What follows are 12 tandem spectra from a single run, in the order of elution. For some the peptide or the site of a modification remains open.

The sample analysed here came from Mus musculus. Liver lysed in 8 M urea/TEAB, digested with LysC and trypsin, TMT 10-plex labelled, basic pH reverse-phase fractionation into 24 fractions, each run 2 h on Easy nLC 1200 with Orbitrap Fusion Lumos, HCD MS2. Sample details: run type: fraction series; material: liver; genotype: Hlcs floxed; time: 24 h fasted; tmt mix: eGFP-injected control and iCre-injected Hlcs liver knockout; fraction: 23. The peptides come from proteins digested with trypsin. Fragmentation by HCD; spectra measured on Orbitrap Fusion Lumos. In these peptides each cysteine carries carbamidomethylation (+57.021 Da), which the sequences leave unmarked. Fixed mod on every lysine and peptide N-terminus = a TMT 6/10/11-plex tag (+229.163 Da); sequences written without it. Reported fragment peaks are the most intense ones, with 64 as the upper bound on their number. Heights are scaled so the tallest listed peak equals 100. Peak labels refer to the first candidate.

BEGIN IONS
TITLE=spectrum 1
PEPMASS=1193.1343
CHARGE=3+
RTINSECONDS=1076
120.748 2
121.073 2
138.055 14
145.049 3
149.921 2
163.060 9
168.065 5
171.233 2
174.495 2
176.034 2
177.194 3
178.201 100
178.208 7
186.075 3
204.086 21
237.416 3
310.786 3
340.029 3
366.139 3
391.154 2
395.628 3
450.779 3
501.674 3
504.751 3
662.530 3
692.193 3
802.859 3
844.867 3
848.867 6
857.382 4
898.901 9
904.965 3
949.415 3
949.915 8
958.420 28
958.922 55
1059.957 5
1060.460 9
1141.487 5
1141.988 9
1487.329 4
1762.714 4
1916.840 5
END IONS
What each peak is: none made
Top candidate: not identified

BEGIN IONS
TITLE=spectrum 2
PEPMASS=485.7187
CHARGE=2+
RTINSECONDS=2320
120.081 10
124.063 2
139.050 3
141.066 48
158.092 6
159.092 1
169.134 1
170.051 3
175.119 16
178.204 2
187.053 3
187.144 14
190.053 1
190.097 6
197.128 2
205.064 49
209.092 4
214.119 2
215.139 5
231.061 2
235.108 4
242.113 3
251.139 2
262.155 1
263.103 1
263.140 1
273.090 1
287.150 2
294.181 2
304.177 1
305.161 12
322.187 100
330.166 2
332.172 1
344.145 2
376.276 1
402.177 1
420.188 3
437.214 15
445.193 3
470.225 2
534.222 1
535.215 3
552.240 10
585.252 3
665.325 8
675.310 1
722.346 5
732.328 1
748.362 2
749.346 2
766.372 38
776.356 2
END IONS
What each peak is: none made
Top candidate: no reliable match

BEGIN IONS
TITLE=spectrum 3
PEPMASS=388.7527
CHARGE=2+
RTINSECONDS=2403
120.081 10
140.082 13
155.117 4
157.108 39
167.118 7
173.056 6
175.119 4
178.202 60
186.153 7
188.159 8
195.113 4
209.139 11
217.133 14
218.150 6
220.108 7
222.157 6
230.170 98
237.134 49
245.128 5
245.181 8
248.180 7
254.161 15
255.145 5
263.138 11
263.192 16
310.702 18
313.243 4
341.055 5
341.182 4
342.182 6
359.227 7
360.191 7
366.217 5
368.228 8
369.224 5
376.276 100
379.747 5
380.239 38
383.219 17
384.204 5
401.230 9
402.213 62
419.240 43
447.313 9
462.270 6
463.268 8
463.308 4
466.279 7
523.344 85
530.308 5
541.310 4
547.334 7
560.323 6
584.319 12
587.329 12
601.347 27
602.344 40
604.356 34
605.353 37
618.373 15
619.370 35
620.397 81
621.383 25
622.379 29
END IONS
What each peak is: none made
Top candidate: no confident match

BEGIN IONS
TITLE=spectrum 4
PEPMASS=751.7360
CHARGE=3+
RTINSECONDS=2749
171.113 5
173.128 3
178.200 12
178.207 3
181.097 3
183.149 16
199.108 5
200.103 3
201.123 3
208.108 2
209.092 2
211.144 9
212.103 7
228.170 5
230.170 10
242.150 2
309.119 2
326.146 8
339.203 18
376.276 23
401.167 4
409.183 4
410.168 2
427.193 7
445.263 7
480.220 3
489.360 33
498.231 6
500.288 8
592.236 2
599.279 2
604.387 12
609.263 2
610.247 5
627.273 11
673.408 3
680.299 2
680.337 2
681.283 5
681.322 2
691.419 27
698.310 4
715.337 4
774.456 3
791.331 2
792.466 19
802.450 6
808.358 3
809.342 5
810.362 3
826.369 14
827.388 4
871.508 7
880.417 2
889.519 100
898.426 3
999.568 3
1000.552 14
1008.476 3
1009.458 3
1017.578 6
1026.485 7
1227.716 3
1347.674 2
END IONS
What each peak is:
376.276 y1+
489.360 y2+
604.387 y3+
1017.578 y7+
1227.716 y9+
1026.485 b6+
871.508 y6-NH3+
999.568 y7-H2O+
1000.552 y7-NH3+
500.288 y7-H2O++
242.150 b2-H2O++
1008.476 b6-H2O+
1009.458 b6-NH3+
230.170 intact tag
Top candidate: DRNCHNLPEGRADLK (low, 60%); else something unlisted (low, 40%)

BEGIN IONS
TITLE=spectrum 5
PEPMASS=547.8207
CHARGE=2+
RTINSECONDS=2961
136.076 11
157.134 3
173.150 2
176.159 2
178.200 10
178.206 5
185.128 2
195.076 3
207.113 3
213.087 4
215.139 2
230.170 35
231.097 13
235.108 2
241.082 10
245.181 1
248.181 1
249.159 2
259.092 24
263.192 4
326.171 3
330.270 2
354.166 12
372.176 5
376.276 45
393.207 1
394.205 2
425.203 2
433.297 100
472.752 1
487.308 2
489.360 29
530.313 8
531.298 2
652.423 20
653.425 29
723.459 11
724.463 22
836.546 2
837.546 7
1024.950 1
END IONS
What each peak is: none made
Top candidate: no confident match

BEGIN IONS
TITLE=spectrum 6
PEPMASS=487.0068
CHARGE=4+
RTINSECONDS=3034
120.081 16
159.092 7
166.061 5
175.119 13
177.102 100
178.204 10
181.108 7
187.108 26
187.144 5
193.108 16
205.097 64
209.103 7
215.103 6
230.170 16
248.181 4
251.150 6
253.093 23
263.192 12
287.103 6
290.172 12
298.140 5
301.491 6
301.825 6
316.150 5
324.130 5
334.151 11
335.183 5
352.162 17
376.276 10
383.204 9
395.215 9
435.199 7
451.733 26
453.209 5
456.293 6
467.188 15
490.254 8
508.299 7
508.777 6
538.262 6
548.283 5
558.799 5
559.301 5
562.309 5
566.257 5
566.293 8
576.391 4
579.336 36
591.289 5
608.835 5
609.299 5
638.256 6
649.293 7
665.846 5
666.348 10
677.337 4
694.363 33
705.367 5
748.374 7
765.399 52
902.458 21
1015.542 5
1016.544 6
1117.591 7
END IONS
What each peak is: none made
Top candidate: no confident match

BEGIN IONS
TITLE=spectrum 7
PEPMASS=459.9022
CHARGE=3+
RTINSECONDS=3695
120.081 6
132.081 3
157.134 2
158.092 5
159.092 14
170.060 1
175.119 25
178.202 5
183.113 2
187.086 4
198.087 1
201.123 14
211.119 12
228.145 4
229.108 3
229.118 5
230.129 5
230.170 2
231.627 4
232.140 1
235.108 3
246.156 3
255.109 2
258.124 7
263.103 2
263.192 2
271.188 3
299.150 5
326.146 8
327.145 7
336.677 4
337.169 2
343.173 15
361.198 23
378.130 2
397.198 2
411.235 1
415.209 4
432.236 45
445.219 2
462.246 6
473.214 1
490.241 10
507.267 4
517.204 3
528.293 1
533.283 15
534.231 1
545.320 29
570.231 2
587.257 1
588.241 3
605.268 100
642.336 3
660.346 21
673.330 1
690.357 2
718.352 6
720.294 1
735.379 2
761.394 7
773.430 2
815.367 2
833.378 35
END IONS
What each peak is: none made
Top candidate: none found

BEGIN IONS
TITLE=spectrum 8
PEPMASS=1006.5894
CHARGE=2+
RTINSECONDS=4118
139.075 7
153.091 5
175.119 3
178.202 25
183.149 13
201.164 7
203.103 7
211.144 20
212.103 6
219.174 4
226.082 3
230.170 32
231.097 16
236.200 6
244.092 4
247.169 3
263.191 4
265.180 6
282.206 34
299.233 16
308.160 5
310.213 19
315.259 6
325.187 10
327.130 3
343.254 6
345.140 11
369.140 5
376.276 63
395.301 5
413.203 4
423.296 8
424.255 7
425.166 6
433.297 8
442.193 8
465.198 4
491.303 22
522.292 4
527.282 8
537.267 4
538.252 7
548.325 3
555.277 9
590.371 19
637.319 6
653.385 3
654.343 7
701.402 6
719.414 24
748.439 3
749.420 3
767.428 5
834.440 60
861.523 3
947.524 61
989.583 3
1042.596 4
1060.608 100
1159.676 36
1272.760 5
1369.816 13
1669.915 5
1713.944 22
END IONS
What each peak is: none made
Top candidate: unidentified

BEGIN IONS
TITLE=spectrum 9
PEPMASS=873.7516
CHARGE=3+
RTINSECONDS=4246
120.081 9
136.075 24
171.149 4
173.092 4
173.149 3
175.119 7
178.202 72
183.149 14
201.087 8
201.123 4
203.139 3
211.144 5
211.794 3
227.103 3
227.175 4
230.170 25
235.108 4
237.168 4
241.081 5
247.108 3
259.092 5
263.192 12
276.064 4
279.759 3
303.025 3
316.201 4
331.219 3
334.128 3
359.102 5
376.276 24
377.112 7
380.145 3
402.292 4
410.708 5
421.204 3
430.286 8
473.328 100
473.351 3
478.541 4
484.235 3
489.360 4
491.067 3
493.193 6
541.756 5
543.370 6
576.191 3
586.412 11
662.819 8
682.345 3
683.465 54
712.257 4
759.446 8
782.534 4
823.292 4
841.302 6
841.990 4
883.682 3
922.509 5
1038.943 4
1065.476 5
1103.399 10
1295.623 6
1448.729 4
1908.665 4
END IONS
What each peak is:
175.119 y1+
331.219 y2+
410.708 y6++
541.756 y8++
662.819 y10++
1038.943 y16++
430.286 b2+
543.370 b3+
759.446 b5+
922.509 b6+
1295.623 b9+
1065.476 y8-NH3+
402.292 a2+
120.081 Imm-F
136.075 Imm-Y
230.170 intact tag
Top candidate: SIISEYEEDLEFDESCLRR (high, 95%)

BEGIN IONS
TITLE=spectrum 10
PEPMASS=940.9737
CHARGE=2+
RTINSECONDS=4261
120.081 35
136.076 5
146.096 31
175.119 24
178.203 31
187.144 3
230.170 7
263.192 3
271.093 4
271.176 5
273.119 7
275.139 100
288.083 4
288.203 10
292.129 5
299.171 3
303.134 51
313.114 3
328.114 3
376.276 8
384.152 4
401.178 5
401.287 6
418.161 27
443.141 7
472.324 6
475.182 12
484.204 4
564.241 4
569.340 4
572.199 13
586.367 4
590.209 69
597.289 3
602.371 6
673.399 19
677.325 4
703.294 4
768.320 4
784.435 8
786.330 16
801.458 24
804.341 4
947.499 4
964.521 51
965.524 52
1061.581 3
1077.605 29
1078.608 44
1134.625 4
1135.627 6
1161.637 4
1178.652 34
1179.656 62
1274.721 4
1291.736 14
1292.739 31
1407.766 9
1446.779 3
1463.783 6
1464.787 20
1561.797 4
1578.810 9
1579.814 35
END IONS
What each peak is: none made
Top candidate: no peptide assigned

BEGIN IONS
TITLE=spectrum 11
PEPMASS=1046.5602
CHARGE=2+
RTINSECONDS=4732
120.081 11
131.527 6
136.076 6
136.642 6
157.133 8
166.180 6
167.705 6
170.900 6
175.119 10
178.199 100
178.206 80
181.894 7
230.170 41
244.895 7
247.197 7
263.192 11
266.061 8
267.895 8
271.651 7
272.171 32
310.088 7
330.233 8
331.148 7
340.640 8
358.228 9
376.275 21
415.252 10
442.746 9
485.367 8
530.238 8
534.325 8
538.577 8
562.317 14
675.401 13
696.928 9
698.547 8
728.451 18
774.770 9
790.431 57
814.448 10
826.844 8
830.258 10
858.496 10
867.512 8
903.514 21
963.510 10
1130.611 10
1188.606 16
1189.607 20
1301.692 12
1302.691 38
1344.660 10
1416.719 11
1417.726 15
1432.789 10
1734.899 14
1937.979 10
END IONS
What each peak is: none made
Top candidate: none found

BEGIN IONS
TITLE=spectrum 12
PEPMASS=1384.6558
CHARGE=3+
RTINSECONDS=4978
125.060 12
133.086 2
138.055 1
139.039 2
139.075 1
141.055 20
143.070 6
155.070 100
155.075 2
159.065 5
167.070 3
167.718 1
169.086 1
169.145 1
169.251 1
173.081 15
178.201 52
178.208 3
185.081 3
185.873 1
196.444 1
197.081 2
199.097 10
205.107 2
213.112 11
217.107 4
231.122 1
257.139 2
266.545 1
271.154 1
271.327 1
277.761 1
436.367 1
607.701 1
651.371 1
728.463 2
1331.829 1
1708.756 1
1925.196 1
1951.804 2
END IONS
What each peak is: none made
Top candidate: unidentified